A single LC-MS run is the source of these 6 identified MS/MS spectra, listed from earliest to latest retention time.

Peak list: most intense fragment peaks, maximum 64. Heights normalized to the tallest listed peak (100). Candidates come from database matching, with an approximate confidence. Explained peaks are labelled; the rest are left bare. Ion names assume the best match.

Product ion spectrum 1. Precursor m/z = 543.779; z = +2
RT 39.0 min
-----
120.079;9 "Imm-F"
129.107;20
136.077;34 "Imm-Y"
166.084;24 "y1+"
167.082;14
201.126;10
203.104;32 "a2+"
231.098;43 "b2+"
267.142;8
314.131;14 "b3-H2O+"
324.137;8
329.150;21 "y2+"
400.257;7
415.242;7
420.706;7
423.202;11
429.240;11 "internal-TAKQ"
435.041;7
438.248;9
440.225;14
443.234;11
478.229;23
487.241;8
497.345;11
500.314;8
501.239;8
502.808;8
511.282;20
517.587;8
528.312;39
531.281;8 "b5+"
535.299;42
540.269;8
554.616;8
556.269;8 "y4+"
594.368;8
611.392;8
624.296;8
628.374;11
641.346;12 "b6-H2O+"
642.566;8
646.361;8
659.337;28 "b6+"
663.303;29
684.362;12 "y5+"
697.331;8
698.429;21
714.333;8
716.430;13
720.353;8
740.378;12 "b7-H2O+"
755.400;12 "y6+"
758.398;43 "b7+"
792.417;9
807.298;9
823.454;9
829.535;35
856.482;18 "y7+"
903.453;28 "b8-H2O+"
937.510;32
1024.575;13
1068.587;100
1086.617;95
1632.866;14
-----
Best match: TETAKQVYF (high)
Calculated monoisotopic mass: 1085.5393 Da
Bond coverage: 7 of 8

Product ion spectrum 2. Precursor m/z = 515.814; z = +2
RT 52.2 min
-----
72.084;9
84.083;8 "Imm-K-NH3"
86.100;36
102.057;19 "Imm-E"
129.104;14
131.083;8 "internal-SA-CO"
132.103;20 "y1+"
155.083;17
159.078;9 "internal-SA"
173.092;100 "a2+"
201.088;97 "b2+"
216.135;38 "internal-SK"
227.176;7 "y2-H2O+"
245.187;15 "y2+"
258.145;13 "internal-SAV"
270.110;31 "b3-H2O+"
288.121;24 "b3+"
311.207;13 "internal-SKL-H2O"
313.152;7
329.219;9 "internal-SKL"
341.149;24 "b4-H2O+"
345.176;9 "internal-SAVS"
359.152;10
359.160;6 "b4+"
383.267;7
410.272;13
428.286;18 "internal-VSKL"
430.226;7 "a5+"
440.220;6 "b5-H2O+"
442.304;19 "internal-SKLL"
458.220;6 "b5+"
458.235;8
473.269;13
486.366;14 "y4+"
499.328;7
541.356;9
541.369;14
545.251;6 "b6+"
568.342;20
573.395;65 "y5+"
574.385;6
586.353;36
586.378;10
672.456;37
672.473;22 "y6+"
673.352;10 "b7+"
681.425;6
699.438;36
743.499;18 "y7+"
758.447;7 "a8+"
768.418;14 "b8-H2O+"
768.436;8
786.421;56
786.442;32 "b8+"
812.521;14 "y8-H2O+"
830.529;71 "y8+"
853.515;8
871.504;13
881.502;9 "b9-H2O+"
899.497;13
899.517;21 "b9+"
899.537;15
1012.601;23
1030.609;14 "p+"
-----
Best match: AESAVSKLLL (high)
Calculated monoisotopic mass: 1029.6070 Da
Bond coverage: 8 of 9

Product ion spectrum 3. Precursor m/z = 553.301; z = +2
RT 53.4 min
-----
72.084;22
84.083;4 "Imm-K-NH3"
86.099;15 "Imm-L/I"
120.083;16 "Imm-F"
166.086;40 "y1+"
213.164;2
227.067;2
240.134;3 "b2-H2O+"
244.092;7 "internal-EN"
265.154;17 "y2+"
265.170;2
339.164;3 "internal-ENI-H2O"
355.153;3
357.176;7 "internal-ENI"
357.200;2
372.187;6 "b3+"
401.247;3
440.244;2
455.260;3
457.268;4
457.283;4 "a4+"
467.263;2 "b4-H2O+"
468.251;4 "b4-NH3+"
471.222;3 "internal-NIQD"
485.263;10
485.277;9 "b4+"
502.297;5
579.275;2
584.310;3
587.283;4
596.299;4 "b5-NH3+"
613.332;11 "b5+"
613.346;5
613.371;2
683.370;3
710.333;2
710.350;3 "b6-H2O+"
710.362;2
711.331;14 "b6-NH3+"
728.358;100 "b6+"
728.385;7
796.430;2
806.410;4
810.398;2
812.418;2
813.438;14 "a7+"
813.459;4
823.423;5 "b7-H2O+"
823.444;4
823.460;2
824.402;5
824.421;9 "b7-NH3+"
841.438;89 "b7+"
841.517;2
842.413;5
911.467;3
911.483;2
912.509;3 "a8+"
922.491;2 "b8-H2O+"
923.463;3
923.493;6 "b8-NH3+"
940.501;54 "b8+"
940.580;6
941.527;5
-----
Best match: KENIQDLVF (high)
Calculated monoisotopic mass: 1104.5815 Da
Bond coverage: 6 of 8

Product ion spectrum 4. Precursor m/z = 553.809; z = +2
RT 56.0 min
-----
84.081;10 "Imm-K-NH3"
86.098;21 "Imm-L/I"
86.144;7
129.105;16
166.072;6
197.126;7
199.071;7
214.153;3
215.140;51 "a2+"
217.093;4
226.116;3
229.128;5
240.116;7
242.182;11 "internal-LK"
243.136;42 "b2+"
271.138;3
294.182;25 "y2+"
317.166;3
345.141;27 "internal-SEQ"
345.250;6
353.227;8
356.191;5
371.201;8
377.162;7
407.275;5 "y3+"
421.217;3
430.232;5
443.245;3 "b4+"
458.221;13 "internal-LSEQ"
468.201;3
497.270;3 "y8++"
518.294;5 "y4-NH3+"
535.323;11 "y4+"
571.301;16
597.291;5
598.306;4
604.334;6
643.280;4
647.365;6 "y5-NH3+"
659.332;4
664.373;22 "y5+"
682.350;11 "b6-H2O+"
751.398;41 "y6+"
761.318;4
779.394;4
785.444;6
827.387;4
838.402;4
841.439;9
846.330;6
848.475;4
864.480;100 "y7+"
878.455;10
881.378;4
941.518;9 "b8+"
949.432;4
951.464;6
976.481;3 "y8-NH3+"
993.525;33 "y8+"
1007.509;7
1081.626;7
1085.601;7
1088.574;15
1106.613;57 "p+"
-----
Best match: LELSEQLKF (high)
Calculated monoisotopic mass: 1105.6019 Da
Bond coverage: 8 of 8

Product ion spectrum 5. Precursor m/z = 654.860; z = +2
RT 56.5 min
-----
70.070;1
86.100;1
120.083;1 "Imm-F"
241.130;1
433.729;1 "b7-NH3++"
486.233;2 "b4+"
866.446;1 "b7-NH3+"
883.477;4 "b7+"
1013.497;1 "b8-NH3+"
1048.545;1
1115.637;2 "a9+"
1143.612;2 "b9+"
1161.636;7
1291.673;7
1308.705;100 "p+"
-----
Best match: REAEQLRFLF (fairly high)
Calculated monoisotopic mass: 1307.6986 Da
Bond coverage: 3 of 9

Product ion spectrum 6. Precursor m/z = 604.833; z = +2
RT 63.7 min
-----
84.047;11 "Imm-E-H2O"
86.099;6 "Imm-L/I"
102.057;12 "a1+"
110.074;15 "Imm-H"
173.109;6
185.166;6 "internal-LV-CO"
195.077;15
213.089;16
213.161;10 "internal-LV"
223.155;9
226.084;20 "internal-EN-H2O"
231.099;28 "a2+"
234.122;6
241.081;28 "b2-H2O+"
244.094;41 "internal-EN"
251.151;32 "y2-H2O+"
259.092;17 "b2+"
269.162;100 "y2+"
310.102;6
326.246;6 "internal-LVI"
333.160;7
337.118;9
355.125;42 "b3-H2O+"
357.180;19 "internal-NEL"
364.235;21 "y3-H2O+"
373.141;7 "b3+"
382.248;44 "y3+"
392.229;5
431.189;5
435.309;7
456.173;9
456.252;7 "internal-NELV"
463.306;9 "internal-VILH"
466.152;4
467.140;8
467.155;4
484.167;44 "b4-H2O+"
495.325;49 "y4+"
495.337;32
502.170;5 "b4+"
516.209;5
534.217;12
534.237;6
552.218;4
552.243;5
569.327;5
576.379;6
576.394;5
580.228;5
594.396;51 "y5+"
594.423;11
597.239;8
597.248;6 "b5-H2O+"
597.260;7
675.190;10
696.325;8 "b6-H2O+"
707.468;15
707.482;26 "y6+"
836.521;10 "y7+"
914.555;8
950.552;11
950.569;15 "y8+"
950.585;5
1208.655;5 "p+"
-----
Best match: EENELVILHL (high)
Calculated monoisotopic mass: 1207.6449 Da
Bond coverage: 7 of 9

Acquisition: The biological material was derived from Homo sapiens. Conditions of this sample: strain: LCL 721.220; material: B-lymphoblast cell line; genotype: HLA-B*44:05 W147A mutant with tapasin; extract: MHC class I immunoaffinity purified peptides, acid eluted; fraction: 4. These are peptides measured without any protease digest. Spectra were acquired on TripleTOF 5600.